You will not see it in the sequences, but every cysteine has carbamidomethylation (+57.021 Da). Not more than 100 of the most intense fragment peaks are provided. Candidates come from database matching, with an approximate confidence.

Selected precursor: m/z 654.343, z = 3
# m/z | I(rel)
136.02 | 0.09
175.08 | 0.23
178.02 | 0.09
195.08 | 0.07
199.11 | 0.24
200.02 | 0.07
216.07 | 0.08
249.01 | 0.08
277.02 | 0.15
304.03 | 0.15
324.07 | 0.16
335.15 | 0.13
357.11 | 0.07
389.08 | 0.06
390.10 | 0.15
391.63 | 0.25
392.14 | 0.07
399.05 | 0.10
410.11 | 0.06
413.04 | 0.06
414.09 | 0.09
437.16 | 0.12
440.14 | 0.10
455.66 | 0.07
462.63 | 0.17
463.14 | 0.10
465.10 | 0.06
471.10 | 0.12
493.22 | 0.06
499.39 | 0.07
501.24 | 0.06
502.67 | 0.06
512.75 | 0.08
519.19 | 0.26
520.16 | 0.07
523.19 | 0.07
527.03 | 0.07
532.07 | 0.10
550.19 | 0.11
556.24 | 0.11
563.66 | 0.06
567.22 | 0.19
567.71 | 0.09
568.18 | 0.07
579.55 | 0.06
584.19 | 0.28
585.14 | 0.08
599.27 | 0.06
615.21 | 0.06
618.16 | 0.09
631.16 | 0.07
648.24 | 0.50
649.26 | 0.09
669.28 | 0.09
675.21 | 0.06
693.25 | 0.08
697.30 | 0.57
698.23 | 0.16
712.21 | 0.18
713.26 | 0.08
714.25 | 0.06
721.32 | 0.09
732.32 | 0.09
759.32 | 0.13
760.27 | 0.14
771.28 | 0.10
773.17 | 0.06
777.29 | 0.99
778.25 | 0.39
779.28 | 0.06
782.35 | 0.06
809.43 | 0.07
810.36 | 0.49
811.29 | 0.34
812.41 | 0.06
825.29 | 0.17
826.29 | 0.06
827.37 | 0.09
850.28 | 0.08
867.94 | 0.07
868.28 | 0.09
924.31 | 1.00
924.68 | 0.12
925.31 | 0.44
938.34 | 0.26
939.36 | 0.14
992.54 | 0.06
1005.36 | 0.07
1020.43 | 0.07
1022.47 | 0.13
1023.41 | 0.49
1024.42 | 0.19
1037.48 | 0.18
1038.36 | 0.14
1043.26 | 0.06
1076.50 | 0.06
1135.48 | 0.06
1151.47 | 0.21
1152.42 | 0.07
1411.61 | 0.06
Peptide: LIGHEFIQVFEEESKR
Reliability: near certain
Mods: none | Molecular formula: C89H137N23O27 | Calculated monoisotopic mass: 1960.0054 Da | Matched intensity: 58% | Bonds covered: 13 of 15 | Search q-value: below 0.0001 | Protein: GMP synthase [glutamine-hydrolyzing] (guaA, Q117L8) | Species: Trichodesmium erythraeum | Order not shown by the fragments: G3-H4, S14-K15
Fragment assignments: 175.08 -> y1; 199.11 -> a2; 389.08 -> y6^2+; 390.10 -> y3; 462.63 -> y7^2+; 501.24 -> y4-H2O; 519.19 -> y4; 520.16 -> y4 iso1; 550.19 -> b5; 567.22 -> y9-H2O^2+; 584.19 -> b10-NH3^2+ or b10-H2O^2+; 648.24 -> y5; 649.26 -> y5 iso1; 669.28 -> a6; 697.30 -> b6; 698.23 -> b6 iso1; 759.32 -> y6-H2O; 760.27 -> y6-NH3; 771.28 -> y12^2+; 777.29 -> y6; 778.25 -> y6 iso1; 782.35 -> a7; 810.36 -> b7; 868.28 -> y14^2+; 924.31 -> y7; 924.68 -> y15^2+; 938.34 -> b8; 939.36 -> b8 iso1; 1020.43 -> b9-NH3; 1023.41 -> y8; 1024.42 -> y8 iso1; 1037.48 -> b9; 1038.36 -> b9 iso1; 1151.47 -> y9; 1152.42 -> y9 iso1; 1411.61 -> y11

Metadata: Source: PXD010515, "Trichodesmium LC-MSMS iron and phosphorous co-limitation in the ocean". Material from Trichodesmium erythraeum IMS101 was analysed. Experimental condition: strain: IMS101. The peptides result from digestion with trypsin. The experiment used Orbitrap Fusion as its mass spectrometer. MS2 resolution: low (0.5 m/z tolerance).